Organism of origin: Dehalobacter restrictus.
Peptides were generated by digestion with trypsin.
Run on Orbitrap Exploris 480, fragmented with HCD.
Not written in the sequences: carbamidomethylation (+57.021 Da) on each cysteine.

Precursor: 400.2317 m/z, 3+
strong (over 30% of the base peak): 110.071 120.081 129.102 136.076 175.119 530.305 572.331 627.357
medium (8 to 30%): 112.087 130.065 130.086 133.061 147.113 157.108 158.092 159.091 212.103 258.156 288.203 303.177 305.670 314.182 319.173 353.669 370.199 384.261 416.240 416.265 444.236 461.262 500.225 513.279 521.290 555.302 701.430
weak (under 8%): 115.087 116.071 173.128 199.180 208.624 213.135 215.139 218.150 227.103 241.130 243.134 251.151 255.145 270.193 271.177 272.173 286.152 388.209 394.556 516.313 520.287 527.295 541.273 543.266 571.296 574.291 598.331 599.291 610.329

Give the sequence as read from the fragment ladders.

Neutral precursor mass: 1197.673 Da, from m/z 400.2317 at charge 3+.

y ions in order from the C-terminus, measured from water plus a proton (19.018):
y1 175.119: +156.101 = R
y2 303.177: +128.058 = Q
y3 416.265: +113.088 = L/I
y4 530.305: +114.040 = N
y5 627.357: +97.052 = P
From: last y ion; to: whole peptide (MH+); difference: 571.32 = a stretch of undetermined residues

b series, read from the N-terminus, starting from a proton (1.007):
b2 258.156: +257.149 = a gap consistent with E + K, or R + T
b3 444.236: +186.080 = W
b4 572.331: +128.095 = K

Putting the steps together: [257.149 Da]WKPNLQR. This is not a full sequence. L is written for L/I.

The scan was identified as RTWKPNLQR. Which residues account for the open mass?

257.149 Da is RT, whose residues add up to 257.149.
Its calculated mass is 1197.673 Da, and the precursor gives 1197.673.

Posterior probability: 99%
Peak labels: 627.357 [y(5)] | 175.119 [y(1)] | 530.305 [y(4)] | 572.331 [b(4)] | 444.236 [b(3)] | 314.182 [y(5)++] | 416.265 [y(3)] | 416.240 [a(3)] | 303.177 [y(2)] | 112.087 [immonium R-NH3] | 157.108 [y(1)-H2O] | 158.092 [y(1)-NH3] | 305.670 [y(5)-NH3++] | 513.279 [y(4)-NH3] | 258.156 [b(2)] | 212.103 [int PN] | 159.091 [immonium W] | 555.302 [b(4)-NH3] | 394.556 [precursor-NH3+++] | 286.152 [y(2)-NH3] | 610.329 [y(5)-NH3] | 241.130 [b(2)-NH3]